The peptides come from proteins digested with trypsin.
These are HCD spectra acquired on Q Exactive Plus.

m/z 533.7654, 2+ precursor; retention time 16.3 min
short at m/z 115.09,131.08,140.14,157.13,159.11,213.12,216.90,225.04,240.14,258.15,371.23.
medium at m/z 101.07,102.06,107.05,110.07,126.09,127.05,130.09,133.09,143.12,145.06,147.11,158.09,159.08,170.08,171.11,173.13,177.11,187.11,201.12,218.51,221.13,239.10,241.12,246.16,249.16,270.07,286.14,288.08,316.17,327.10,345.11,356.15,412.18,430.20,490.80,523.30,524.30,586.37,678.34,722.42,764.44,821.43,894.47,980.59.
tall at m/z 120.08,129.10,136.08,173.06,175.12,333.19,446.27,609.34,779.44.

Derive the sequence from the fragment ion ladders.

Precursor m/z 533.7654 at 2+ works out to 1065.516 Da neutral mass.

In the y series, reading runs from the C-terminus and begins at water plus a proton (19.018):
y1 175.12: +156.10 = R
y2 246.16: +71.04 = A
y3 333.19: +87.03 = S
y4 446.27: +113.08 = L/I
y5 609.34: +163.07 = Y
y6 722.42: +113.08 = L/I
y7 779.44: +57.02 = G
y8 894.47: +115.03 = possibly D
The whole peptide (MH+) lies 172.05 above the last y ion, matching a gap, perhaps D + G

The b ladder begins at 1.007 (a proton) and is read from the N-terminus:
b2 173.06: +172.05 = a gap, perhaps D + G
b3 288.08: +115.02 = possibly D
b4 345.11: +57.03 = G

Result: (172.05 Da)(115.02 Da)GLYLSAR, incomplete where a mass is shown. L = Leu or Ile.

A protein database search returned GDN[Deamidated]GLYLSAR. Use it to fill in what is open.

GD accounts for the 172.05 gap (calc. 172.048).
N[Deamidated] accounts for the 115.02 gap (calc. 115.027).
Its calculated mass is 1065.509 Da, and the precursor gives 1065.516.

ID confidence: confident
Fragment assignments: y1 175.12, y2 246.16, y3 333.19, y4 446.27, y5 609.34, y6 722.42, y7 779.44, y8 894.47, b2 173.06, b3 288.08, b4 345.11, y1-NH3 158.09, y3-NH3 316.17, b3-H2O 270.07, b4-H2O 327.10, a2 145.06, int(SA-CO) 131.08, int(GL-CO) 143.12, int(SA) 159.08, int(GL) 171.11, int(LS-CO) 173.13, int(LS) 201.12, int(N[Deamidated]GL) 286.14, imm Y 136.08